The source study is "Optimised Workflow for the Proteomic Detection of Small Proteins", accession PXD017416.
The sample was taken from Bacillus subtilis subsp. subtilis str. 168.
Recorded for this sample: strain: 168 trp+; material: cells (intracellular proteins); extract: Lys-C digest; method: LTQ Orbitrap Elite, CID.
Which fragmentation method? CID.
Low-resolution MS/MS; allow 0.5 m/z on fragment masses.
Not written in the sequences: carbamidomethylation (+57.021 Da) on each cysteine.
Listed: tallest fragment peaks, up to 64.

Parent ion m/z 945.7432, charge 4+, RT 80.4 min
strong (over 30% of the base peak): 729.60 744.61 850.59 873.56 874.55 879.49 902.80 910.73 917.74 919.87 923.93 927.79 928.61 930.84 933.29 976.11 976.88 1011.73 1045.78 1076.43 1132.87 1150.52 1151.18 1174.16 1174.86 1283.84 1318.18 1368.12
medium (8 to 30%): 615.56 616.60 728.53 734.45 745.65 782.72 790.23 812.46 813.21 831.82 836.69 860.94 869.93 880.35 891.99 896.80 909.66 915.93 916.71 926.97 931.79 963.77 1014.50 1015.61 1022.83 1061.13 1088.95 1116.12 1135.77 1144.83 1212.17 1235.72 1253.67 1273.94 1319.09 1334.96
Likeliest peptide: LN[+0.9840]GGAM[+15.9949]RVPTPNVSLVDLVAELNQEVTAEEVNAALK selected as M+1 (85%)
Molecular formula: C162H272N44O57S
Calculated monoisotopic mass: 3777.9459 Da
Share of listed intensity explained: 30%
Bond coverage: 15 of 35
Taxon: Bacillus subtilis
Residues whose order the peaks leave open: L1-T10, N12-V16, N23-Q24, T27-A28, V31-K36
Assignments: y6 = 615.56, y7 = 744.61, b16(2+) = 812.46, b17(2+) = 869.93, y8 = 873.56, y8 iso1 = 874.55, b18(2+) = 926.97, b19(2+) = 976.11, b20(2+) = 1011.73, b10 = 1014.50, y10 = 1045.78, b21(2+) = 1076.43, b22(2+) = 1132.87, b24(2+) = 1253.67, b25(2+) = 1318.18, y25(2+) = 1334.96, b26(2+) = 1368.12